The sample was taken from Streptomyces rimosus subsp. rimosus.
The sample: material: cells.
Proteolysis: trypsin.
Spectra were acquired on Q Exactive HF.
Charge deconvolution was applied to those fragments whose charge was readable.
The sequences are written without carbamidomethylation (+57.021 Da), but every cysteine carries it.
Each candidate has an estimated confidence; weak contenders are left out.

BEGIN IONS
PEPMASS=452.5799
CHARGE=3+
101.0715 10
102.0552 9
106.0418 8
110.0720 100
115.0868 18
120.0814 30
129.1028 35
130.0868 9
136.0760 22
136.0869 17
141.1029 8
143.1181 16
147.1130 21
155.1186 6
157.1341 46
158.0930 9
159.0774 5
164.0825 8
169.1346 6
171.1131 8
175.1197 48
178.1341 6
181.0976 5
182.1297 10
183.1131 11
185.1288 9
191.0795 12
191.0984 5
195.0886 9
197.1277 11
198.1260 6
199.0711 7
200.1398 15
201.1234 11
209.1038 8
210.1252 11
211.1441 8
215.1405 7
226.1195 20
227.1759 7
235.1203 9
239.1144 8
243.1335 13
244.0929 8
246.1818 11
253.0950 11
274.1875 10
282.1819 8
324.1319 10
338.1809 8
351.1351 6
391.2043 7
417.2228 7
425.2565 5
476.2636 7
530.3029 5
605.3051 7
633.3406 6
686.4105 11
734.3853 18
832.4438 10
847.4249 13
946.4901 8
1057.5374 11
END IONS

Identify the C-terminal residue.
Arginine (R)

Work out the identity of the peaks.
ion	m/z
y1	175.12
y3^2	210.13
y7	847.42
y8	946.49
y10^3	391.20
b2	185.13
b3	282.18
y1-17	158.09
y9-17	1057.54
a2	157.13
immonium Q	101.07
immonium H	110.07
immonium Y	136.08

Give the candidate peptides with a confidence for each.
IAPQVGAYHLMR
Assignment confidence: 99%
Other possibilities: none